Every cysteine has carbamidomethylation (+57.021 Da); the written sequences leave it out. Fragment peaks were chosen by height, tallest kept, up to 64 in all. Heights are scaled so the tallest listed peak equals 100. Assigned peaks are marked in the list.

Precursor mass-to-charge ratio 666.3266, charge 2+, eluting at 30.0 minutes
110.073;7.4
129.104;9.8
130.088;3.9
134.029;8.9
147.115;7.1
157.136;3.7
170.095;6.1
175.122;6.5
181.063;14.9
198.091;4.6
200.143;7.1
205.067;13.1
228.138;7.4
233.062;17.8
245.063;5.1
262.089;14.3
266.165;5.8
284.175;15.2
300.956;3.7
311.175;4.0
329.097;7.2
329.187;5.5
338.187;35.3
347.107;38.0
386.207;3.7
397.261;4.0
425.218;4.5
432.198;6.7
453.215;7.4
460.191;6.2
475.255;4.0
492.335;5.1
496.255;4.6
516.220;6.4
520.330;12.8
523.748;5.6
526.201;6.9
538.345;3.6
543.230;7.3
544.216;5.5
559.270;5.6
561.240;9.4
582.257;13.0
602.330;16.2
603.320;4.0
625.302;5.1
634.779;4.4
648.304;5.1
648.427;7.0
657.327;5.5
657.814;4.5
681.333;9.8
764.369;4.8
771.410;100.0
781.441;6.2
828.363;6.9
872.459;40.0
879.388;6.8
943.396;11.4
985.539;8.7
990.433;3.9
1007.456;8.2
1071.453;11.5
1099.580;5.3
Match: no reliable match

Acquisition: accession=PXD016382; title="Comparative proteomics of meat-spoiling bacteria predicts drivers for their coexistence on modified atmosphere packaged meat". Conditions of this sample: material: bacterial cells; medium: meat simulation medium; time: exponential growth phase. Enzyme used for proteolysis: trypsin. Spectra from Q Exactive HF-X, fragmentation method HCD.